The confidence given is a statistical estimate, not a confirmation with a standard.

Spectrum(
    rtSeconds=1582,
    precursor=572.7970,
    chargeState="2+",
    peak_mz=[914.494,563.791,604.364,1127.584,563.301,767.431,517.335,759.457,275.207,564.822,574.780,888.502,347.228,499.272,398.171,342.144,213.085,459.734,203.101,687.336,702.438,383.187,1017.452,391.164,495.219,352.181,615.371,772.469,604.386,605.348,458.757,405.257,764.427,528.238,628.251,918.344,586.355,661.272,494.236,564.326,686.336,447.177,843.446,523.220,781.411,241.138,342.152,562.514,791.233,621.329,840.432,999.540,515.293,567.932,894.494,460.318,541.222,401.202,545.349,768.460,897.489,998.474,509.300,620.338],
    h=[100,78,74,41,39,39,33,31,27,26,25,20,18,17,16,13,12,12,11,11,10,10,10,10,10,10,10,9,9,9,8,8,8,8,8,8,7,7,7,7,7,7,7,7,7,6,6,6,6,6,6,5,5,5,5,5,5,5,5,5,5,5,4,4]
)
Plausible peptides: {"ETFYSIEKK": "very high"}
Theoretical neutral mass: 1143.5812 Da | Share of listed intensity explained: 47% | Backbone bonds with an ion: 6 of 8
Marked peaks: 203.101 a2, 213.085 b2-H2O, 275.207 y2, 398.171 internal FYS, 499.272 y8-H2O(2+), 517.335 y4, 523.220 b4-H2O, 541.222 b4, 563.791 precursor-H2O(2+), 586.355 y5-H2O, 604.364 y5, 628.251 b5, 767.431 y6, 897.489 y7-NH3, 914.494 y7, 998.474 b8

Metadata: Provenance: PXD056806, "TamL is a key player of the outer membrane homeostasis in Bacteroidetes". Origin (species): Flavobacterium johnsoniae. Enzyme: trypsin. The data come from timsTOF Pro.